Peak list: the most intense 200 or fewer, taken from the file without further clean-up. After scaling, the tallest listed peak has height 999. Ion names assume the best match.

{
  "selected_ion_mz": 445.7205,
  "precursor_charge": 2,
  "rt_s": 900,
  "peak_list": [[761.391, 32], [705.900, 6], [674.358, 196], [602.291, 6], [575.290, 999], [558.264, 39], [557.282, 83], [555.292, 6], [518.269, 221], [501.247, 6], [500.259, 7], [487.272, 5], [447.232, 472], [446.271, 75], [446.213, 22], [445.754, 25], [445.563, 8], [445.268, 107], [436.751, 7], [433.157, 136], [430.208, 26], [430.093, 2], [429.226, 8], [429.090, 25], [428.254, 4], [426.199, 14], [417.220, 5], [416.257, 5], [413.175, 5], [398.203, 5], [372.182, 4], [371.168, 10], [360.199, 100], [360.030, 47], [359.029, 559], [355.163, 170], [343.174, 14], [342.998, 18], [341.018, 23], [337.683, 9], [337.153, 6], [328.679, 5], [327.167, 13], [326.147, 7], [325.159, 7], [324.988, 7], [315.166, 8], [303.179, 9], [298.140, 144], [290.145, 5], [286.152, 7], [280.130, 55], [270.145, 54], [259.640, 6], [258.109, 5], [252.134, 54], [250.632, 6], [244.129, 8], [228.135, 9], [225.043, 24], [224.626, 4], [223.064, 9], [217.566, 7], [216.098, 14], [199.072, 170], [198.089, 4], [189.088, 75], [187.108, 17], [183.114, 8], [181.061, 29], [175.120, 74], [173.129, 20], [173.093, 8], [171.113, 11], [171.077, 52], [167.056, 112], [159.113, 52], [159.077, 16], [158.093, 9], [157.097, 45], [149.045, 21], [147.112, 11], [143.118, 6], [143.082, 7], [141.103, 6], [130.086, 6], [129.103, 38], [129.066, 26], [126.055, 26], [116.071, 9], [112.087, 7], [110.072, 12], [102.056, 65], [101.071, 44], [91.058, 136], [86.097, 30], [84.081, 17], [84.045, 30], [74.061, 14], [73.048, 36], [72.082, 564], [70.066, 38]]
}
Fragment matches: 175.12: y1 +R, 303.18: y2 +Q, 360.20: y3 +G, 518.27: y5 +AS, 259.64: y5^2, 575.29: y6 +G, 674.36: y7 +V, 337.68: y7^2, 761.39: y8 +S, 158.09: y1-NH3, 286.15: y2-NH3, 343.17: y3-NH3, 430.21: y4-NH3, 500.26: y5-H2O, 501.25: y5-NH3, 250.63: y5-H2O^2, 557.28: y6-H2O, 558.26: y6-NH3, 328.68: y7-H2O^2, 199.07: b2-H2O, 298.14: b3-H2O, 355.16: b4-H2O, 426.20: b5-H2O, 102.06: a1, 189.09: a2, 129.07: int(GA), 129.10: int(VG-CO), 157.10: int(VG), 159.08: int(AS), 159.11: int(SV-CO), 187.11: int(SV), 198.09: int(GAS-H2O), 216.10: int(GAS), 228.14: int(VGA), 244.13: int(SVG), 315.17: int(SVGA), 72.08: Imm-V, 84.05: Imm-E-H2O, 101.07: Imm-Q, 112.09: Imm-R-NH3
Leading candidate: ESVGASGQR - confident, 99%
Modified residues: none | Molecular formula: C34H59N13O15 | Calculated mass: 889.4254 Da | Backbone bonds with an ion: 7 of 8 | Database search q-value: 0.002 | Source protein: E3 ubiquitin-protein ligase TRIM33 (TRIM33, Q9UPN9) | Protein positions: 264-272 | Organism: Homo sapiens

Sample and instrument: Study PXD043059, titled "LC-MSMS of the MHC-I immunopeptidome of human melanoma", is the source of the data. This one is from Homo sapiens. Experimental condition: extract: MHC class I immunoprecipitated peptides. Digestion: none; peptides measured without protease treatment. Instrument: orbitrap.